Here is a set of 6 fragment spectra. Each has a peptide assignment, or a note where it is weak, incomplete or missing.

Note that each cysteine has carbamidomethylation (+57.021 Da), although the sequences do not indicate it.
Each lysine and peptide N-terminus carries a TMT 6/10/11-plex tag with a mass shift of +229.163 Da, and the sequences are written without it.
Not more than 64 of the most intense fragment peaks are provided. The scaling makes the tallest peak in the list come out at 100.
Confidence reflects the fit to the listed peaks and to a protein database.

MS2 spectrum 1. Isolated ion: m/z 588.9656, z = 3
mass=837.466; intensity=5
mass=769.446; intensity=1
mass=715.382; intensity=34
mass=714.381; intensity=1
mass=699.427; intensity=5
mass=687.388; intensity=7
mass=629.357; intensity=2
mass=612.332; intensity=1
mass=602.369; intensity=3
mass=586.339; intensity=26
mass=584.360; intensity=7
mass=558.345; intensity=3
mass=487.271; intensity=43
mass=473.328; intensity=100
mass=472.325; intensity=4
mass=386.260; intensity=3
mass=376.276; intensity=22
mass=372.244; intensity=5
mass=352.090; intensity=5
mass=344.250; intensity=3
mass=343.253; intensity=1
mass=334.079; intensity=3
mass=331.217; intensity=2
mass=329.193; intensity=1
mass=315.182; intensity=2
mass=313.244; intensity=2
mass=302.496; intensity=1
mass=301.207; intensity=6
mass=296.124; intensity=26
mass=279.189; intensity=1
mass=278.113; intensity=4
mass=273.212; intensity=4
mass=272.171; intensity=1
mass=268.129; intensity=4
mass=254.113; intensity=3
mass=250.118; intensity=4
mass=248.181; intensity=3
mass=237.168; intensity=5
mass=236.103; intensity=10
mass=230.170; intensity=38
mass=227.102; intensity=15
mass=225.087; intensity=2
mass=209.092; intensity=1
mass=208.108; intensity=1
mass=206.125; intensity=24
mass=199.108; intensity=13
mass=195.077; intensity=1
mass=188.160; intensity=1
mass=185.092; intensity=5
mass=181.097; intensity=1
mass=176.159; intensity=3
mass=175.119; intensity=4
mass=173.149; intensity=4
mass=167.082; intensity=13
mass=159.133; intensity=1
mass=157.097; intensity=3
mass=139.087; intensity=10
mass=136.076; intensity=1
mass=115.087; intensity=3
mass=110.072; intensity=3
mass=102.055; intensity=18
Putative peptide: AADVEPSS[+79.9663]PEPK (medium); else AADVEPS[+79.9663]SPEPK (very low)
Too few site-determining ions to place the modification firmly.
Measured neutral mass: 1763.875 Da
Peak labels for the first candidate: 102.06 Imm-E; 157.10 internal PS-CO; 167.08 internal PS-H2O; 185.09 internal PS; 199.11 internal EP-CO; 209.09 internal EP-H2O; 227.10 internal EP; 230.17 cleaved tag; 237.17 y2^2; 273.21 a1; 301.21 b1; 334.08 internal PSS[+79.9663]-H2O; 344.25 a2; 352.09 internal PSS[+79.9663]; 372.24 b2; 376.28 y1; 473.33 y2; 487.27 b3; 558.35 a4; 584.36 y3-H2O; 586.34 b4; 602.37 y3; 687.39 a5; 699.43 y4; 715.38 b5

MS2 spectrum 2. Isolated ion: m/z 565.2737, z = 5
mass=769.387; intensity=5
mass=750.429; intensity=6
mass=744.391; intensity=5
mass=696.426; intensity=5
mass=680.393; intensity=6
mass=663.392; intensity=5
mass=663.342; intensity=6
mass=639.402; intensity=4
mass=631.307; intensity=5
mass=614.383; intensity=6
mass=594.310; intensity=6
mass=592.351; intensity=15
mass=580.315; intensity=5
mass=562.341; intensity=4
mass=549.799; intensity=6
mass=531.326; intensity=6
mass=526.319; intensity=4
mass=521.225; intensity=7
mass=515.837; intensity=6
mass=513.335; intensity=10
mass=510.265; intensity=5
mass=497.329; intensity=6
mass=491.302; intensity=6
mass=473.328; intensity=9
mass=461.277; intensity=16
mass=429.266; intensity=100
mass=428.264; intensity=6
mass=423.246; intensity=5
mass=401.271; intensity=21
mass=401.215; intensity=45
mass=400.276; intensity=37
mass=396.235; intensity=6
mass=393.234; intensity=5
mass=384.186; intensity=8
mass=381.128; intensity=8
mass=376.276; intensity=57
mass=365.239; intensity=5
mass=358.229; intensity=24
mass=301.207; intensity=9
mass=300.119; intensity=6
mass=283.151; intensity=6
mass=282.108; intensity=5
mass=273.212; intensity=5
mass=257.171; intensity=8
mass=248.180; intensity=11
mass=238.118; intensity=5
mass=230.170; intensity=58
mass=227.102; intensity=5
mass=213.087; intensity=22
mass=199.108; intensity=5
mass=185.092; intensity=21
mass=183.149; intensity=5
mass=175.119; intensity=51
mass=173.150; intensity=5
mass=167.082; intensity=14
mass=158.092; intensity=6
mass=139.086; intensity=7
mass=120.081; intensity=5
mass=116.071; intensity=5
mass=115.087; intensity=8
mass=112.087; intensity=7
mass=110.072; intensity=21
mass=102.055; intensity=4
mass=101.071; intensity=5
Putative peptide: AGAPLGRS[+79.9663]PAPDSAS[+79.9663]PTRLTEPER (medium); else AGAPLGRS[+79.9663]PAPDS[+79.9663]ASPTRLTEPER (very low)
Too few site-determining ions to place the modification firmly.
Measured neutral mass: 2821.332 Da
Peak labels for the first candidate: 102.06 Imm-E; 112.09 Imm-R-NH3; 158.09 y1-NH3; 175.12 y1; 185.09 internal PD-CO; 199.11 internal PT; 213.09 internal PD; 227.10 internal EP; 230.17 cleaved tag; 273.21 a1; 282.11 internal PDS-H2O; 300.12 internal PDS; 301.21 b1; 358.23 b2; 381.13 internal GRS[+79.9663]; 384.19 y3-NH3; 401.22 y3; 401.27 a3; 429.27 b3; 461.28 b8-H3PO4^2; 510.27 b8^2; 526.32 b4; 549.80 y9^2; 594.31 b10^2; 631.31 y5; 639.40 b5; 663.34 y12-H3PO4^2; 696.43 b6; 744.39 y6; 769.39 y14-H3PO4^2

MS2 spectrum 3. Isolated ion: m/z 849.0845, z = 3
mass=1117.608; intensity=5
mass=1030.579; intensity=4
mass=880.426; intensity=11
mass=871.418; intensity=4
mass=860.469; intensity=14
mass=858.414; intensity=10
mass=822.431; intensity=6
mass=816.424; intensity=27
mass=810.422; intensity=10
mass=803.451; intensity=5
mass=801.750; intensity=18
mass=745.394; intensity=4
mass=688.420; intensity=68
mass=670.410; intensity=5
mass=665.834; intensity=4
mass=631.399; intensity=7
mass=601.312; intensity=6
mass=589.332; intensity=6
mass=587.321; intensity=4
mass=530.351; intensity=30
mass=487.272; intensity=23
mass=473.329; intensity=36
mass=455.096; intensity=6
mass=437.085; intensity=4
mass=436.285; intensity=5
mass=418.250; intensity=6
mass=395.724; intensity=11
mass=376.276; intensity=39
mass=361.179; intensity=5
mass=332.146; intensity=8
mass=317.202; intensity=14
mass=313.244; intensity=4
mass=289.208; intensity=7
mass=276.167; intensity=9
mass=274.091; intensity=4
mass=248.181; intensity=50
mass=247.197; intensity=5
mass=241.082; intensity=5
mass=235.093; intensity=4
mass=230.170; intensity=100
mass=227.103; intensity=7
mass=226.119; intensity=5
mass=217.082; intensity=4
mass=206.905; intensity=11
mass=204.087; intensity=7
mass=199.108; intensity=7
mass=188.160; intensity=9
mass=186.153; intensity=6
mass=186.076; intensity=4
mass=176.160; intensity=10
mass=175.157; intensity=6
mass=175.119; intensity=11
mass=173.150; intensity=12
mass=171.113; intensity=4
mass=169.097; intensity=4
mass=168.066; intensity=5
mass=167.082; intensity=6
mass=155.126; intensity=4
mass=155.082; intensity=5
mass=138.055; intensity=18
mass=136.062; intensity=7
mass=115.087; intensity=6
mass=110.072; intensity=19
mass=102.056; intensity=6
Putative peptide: STS[+79.9663]FRQGPEESGLGDGTGPK (fairly high); else ST[+79.9663]SFRQGPEESGLGDGTGPK (very low)
Too few site-determining ions to place the modification firmly.
Calculated mass: 2544.2263 Da
Measured neutral mass: 2544.232 Da
Residues whose order the peaks leave open: S3-E10, G12-L13
Peak labels for the first candidate: 102.06 Imm-E; 155.08 internal GP; 171.11 internal GL; 199.11 internal PE-CO; 217.08 internal ES; 227.10 internal PE; 230.17 cleaved tag; 289.21 a1; 317.20 b1; 376.28 y1; 395.72 b5-H3PO4^2; 418.25 b2; 473.33 y2; 530.35 y3; 601.31 b9-H3PO4^2; 631.40 y4; 665.83 b10-H3PO4^2; 670.41 y5-H2O; 688.42 y5; 803.45 y6; 816.42 parent-H3PO4^3; 860.47 y7; 880.43 b15-H3PO4^2; 1030.58 y9; 1117.61 y10

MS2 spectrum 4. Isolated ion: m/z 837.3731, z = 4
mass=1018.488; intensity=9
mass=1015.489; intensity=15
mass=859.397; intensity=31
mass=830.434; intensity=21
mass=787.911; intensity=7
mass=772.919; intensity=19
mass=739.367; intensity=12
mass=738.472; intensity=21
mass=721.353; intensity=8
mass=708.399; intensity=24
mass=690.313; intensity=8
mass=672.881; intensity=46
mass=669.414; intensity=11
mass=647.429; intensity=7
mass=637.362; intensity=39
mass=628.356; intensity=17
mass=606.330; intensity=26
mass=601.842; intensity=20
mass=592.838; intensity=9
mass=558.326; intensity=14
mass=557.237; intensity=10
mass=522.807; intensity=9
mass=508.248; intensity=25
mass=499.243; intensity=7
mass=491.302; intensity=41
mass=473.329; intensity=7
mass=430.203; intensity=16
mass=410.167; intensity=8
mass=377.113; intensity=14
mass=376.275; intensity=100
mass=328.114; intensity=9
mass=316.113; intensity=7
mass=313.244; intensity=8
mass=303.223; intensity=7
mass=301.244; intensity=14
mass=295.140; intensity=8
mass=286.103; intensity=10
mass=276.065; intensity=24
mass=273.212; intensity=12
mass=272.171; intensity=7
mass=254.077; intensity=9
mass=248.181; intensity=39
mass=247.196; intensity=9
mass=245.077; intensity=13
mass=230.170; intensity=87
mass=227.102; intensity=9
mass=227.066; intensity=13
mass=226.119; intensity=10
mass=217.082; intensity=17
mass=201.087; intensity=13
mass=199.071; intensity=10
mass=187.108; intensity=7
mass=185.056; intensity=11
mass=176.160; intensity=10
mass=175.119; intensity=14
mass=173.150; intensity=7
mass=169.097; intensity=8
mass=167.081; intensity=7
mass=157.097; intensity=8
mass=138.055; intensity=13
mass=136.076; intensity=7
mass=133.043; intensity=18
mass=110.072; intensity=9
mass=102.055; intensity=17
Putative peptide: KEEQAASAAAEDTCDVGVS[+79.9663]S[+79.9663]DDDK selected as M+1 (fairly high)
Calculated mass: 3344.4613 Da
Measured neutral mass: 3345.463 Da (M+1 peak)
Residues whose order the peaks leave open: K1-A5, T13-D15, V16-S20
Peak labels: 102.06 Imm-E; 133.04 Imm-C(cam); 230.17 cleaved tag; 316.11 internal AED; 376.28 y1; 377.11 internal DTC; 491.30 y2; 522.81 b5^2; 557.24 y8-H3PO4^2; 558.33 b6^2; 592.84 b7-H2O^2; 601.84 b7^2; 606.33 y3; 628.36 b8-H2O^2; 637.36 b8^2; 672.88 b9^2; 708.40 b10^2; 721.35 y4; 772.92 b11^2; 830.43 b12^2; 1018.49 b15^2

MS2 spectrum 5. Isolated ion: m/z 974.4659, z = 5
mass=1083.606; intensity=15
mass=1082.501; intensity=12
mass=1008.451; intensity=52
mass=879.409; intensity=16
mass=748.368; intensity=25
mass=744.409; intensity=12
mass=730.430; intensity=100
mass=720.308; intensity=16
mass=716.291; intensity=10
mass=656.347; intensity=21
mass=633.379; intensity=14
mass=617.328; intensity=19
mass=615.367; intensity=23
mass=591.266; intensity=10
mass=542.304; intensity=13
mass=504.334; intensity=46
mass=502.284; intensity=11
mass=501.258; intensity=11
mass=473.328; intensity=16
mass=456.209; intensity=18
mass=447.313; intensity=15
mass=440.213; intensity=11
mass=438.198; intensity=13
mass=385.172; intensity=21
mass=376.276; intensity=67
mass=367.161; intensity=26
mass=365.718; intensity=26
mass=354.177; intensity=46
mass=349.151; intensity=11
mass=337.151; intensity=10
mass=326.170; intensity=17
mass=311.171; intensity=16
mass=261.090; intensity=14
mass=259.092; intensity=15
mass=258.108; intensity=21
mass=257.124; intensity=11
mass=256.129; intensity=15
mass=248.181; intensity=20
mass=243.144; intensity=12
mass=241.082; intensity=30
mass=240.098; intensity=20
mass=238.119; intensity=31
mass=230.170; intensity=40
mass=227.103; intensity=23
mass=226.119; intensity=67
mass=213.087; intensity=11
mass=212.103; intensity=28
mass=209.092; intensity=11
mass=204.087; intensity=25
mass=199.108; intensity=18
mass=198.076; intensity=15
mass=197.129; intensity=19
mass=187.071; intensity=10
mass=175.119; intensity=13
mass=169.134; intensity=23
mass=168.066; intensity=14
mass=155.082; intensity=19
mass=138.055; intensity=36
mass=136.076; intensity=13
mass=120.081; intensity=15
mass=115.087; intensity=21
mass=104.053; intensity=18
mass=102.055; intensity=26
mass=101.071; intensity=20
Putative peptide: none found
Measured neutral mass: 4867.293 Da

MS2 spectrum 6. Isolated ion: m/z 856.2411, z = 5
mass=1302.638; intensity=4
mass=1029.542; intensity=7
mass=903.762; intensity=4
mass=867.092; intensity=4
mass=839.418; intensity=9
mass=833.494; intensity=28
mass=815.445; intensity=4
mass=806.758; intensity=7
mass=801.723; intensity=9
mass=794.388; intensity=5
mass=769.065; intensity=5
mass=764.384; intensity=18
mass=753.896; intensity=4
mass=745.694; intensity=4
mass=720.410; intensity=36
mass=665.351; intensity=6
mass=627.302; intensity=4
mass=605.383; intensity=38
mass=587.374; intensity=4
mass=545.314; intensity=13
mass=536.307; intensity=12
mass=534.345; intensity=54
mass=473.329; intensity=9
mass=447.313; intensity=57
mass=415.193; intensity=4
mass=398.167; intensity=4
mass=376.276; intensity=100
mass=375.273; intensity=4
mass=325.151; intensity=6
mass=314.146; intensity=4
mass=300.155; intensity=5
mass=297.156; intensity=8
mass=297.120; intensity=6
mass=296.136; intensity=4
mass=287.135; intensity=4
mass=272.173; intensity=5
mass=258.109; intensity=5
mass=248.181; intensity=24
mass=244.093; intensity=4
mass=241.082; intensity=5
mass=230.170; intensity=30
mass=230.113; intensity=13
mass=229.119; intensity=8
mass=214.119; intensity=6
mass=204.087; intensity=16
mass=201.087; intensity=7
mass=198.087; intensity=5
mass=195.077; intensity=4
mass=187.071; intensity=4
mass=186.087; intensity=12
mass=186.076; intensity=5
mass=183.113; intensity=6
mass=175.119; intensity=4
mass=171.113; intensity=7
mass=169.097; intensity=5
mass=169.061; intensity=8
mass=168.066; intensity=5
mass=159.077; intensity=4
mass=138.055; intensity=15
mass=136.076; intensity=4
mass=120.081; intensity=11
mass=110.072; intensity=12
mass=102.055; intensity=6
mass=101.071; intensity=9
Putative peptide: no peptide assigned
Measured neutral mass: 4276.169 Da

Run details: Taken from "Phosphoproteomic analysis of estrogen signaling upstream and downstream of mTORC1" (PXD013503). The sample derives from Homo sapiens. The study examines how estrogen signaling in breast cancer cells acts upstream and downstream of mTORC1 by comparing phosphoproteomes of cells treated with estrogen alone or with estrogen plus the mTOR inhibitor rapamycin. The samples were TMT-labelled and pooled, and each run holds all conditions mixed. Run on Q Exactive.